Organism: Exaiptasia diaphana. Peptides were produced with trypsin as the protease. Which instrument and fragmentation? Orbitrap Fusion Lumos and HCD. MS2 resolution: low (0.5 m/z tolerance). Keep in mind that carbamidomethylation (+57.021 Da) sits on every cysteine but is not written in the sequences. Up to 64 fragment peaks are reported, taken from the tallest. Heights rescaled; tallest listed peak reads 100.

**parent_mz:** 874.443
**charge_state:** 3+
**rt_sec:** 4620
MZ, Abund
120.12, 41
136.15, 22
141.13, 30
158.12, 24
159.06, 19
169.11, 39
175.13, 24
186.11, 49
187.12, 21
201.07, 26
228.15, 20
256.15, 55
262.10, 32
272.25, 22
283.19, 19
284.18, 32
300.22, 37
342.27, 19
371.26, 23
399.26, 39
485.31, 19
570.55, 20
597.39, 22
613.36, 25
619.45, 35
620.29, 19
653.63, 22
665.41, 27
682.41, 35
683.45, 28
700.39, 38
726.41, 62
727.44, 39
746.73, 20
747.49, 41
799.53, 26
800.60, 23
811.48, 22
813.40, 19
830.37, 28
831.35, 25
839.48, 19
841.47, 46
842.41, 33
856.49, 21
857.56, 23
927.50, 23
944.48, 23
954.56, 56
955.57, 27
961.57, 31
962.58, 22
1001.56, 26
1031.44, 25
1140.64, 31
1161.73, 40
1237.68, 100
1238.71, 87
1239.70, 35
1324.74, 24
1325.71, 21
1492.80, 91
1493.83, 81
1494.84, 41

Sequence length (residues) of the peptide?
23 amino acid residues.

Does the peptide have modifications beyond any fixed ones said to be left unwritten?
No modification to report.

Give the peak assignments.
175.13 (y(1)), 485.31 (y(3)), 613.36 (y(4)), 726.41 (y(5)), 841.47 (y(6)), 954.56 (y(7)), 1140.64 (y(8)), 1237.68 (y(9)), 619.45 (y(9)++), 1324.74 (y(10)), 1492.80 (y(12)), 746.73 (y(12)++), 1161.73 (y(20)++), 186.11 (b(2)), 300.22 (b(3)), 399.26 (b(4)), 700.39 (b(7)), 169.11 (b(2)-NH3), 283.19 (b(3)-NH3), 682.41 (b(7)-H2O), 944.48 (b(9)-NH3), 272.25 (a(3)), 371.26 (a(4)), 158.12 (a(2) or y(1)-NH3), 961.57 (y(16)++ or b(9)), 120.12 (Imm-F), 136.15 (Imm-Y), 955.57 (y(7) iso1), 1238.71 (y(9) iso1), 1325.71 (y(10) iso1), 1493.83 (y(12) iso1)

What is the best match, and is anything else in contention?
- NANVTTVFNPAPASPWLDIQFYR, firm, 99%

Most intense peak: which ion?
The peak at m/z 1237.68 belongs to y(9), i.e. the last 9 residues (PWLDIQFYR), charge 1+.